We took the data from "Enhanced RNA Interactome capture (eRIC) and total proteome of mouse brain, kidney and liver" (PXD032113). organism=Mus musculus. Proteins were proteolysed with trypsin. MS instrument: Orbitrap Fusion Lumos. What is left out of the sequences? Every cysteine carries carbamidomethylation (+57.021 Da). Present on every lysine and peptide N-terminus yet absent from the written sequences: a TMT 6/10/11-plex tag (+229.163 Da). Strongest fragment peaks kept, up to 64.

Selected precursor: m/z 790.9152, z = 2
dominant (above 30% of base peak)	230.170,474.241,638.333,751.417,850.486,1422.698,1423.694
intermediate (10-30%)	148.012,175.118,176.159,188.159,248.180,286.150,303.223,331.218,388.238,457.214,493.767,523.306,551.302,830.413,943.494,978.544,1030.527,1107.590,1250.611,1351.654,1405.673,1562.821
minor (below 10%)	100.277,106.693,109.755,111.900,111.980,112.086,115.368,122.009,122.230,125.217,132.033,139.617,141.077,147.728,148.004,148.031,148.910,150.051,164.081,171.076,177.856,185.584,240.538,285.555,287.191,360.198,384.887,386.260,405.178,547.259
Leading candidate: TGYSLVQENGQR
Confidence: firm
Modifications: only the fixed ones | Chemical formula: C64[13C]4H110N19[15N]O23 | Calculated mass: 1579.8157 Da | Intensity explained: 49% | Bonds covered: 10 of 11 | Protein: APOBEC1 complementation factor (A1cf, Q5YD48) | Protein positions: 27-38 | Taxon: Mus musculus | Neutral mass: 1579.816 Da
Annotation:
112.086 imm(R-17)
175.118 y1
230.170 intact tag
286.150 y2-17
303.223 a1
331.218 b1
360.198 y3
388.238 b2
457.214 y4-17
474.241 y4
523.306 a3
551.302 b3
638.333 b4
751.417 b5
830.413 y7
850.486 b6
943.494 y8
978.544 b7
1030.527 y9
1107.590 b8
1250.611 y11